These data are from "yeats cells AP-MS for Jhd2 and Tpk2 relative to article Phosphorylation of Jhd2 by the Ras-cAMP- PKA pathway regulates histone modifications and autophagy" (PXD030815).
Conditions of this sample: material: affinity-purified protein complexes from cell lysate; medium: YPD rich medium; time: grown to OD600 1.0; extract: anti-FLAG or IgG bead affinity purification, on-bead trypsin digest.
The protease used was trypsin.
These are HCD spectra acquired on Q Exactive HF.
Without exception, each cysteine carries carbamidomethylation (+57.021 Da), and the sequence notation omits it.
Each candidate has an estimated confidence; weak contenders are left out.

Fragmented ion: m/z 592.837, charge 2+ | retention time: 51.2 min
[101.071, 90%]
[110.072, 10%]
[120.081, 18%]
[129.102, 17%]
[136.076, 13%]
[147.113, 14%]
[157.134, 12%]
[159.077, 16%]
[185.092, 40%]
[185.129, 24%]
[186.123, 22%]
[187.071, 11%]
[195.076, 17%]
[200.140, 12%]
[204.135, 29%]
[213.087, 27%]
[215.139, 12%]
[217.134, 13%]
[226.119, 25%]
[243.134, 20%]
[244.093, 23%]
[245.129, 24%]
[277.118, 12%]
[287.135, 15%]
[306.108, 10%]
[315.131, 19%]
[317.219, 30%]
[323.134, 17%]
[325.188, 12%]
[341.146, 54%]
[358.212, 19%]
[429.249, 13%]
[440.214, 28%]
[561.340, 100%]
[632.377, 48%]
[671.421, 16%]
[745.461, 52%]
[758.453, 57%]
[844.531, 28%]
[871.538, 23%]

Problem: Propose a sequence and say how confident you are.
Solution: DPQVIAPFLGK
Match confidence: 0.99

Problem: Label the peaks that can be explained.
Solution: [(147.113, "y1 +K"), (204.135, "y2 +G"), (317.219, "y3 +L"), (561.340, "y5 +PF"), (632.377, "y6 +A"), (745.461, "y7 +I"), (844.531, "y8 +V"), (213.087, "b2 +DP"), (341.146, "b3 +Q"), (440.214, "b4 +V"), (129.102, "y1-H2O"), (186.123, "y2-H2O"), (195.076, "b2-H2O"), (323.134, "b3-H2O"), (185.092, "a2"), (157.134, "IA-CO internal"), (185.129, "IA internal"), (217.134, "PF-CO internal"), (226.119, "PQ internal"), (245.129, "PF internal"), (325.188, "PQV internal"), (358.212, "PFL internal"), (429.249, "IAPF internal"), (101.071, "imm Q"), (120.081, "imm F")]

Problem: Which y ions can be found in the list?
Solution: y1, y2, y3, y5, y6, y7 and y8.

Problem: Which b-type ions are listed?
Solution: b2, b3 and b4.

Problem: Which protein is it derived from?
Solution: Elongation factor 3A (YEF3, P16521), residues 279 to 289.